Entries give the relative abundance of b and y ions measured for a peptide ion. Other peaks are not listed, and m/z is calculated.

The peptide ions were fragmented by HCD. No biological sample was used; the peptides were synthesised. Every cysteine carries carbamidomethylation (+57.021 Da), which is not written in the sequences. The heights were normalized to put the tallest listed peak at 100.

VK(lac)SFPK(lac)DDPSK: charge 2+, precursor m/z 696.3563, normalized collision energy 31
[147.11, 100%] y1
[234.14, 13%] y2
[300.19, 64%] b2
[316.18, 9%] b5²⁺
[331.20, 20%] y3
[387.22, 21%] b3
[429.71, 5%] y7²⁺
[446.22, 23%] y4
[503.25, 10%] y8²⁺
[531.26, 2%] b8²⁺
[546.76, 6%] y9²⁺
[561.25, 25%] y5
[761.37, 12%] y6
[858.42, 48%] y7
[1005.49, 14%] y8
[1092.52, 96%] y9
[1292.64, 6%] y10

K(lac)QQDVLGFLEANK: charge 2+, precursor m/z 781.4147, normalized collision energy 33
[147.11, 20%] y1
[261.16, 41%] y2
[329.18, 100%] b2
[332.19, 46%] y3
[457.24, 20%] b3
[461.24, 46%] y4
[572.27, 27%] b4
[574.32, 35%] y5
[671.34, 7%] b5
[721.39, 19%] y6
[778.41, 87%] y7
[841.44, 5%] b7
[891.49, 61%] y8
[988.51, 5%] b8
[990.56, 25%] y9
[1105.59, 41%] y10
[1233.65, 53%] y11
[1361.71, 5%] y12

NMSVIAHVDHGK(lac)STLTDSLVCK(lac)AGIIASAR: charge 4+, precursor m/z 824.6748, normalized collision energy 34
[175.12, 19%] y1
[246.09, 11%] b2
[246.16, 4%] y2
[333.12, 4%] b3
[333.19, 13%] y3
[404.23, 27%] y4
[432.19, 14%] b4
[479.79, 2%] y9²⁺
[517.31, 38%] y5
[545.28, 3%] b5
[616.31, 3%] b6
[630.39, 12%] y6
[681.34, 6%] b12²⁺
[687.41, 100%] y7
[724.85, 3%] b13²⁺
[753.37, 4%] b7
[758.45, 72%] y8
[775.38, 5%] b14²⁺
[831.92, 11%] b15²⁺
[852.44, 6%] b8
[882.44, 9%] b16²⁺
[939.95, 27%] b17²⁺
[958.57, 27%] y9
[967.47, 5%] b9
[983.47, 33%] b18²⁺
[1040.01, 15%] b19²⁺
[1089.55, 17%] b20²⁺
[1104.53, 6%] b10
[1161.55, 4%] b11
[1305.14, 7%] b23²⁺
[1361.66, 9%] b12
[1390.19, 9%] b25²⁺
[1662.83, 3%] b15

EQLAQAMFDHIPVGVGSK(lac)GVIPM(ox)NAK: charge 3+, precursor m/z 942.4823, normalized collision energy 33
[147.11, 4%] y1
[218.15, 2%] y2
[258.11, 33%] b2
[332.19, 7%] y3
[371.19, 11%] b3
[442.23, 4%] b4
[479.23, 2%] y4
[523.29, 4%] y9²⁺
[570.29, 1%] b5
[576.28, 100%] y5
[641.33, 4%] b6
[689.37, 19%] y6
[771.42, 3%] y15²⁺
[788.43, 5%] y7
[845.45, 29%] y8
[1034.46, 2%] b9
[1045.57, 5%] y9
[1128.58, 2%] y21²⁺
[1132.60, 4%] y10
[1171.52, 9%] b10
[1189.62, 12%] y11
[1192.61, 2%] y22²⁺
[1284.60, 14%] b11
[1288.69, 2%] y12
[1345.71, 5%] y13
[1480.73, 4%] b13
[1541.84, 17%] y15
[1636.82, 2%] b15

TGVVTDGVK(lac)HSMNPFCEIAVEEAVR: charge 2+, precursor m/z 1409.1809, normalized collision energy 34
[159.08, 16%] b2
[175.12, 64%] y1
[258.14, 100%] b3
[274.19, 12%] y2
[345.22, 37%] y3
[357.21, 29%] b4
[458.26, 18%] b5
[474.27, 49%] y4
[573.29, 20%] b6
[603.31, 60%] y5
[630.31, 29%] b7
[702.38, 43%] y6
[729.38, 36%] b8
[773.42, 66%] y7
[886.50, 41%] y8
[929.49, 13%] b9
[1015.54, 22%] y9
[1066.55, 33%] b10
[1153.58, 22%] b11
[1398.67, 48%] b13

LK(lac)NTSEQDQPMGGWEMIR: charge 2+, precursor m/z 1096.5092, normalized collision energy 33
[175.12, 17%] y1
[288.20, 7%] y2
[314.21, 35%] b2
[419.24, 12%] y3
[428.25, 13%] b3
[529.30, 5%] b4
[548.29, 11%] y4
[616.33, 1%] b5
[734.37, 7%] y5
[745.37, 2%] b6
[791.39, 10%] y6
[848.41, 25%] y7
[979.45, 7%] y8
[1009.45, 2%] b17²⁺
[1076.50, 100%] y9
[1116.52, 1%] b9
[1204.56, 30%] y10
[1319.59, 20%] y11
[1447.65, 15%] y12
[1576.69, 12%] y13
[1663.72, 14%] y14
[1764.77, 6%] y15
[1878.81, 9%] y16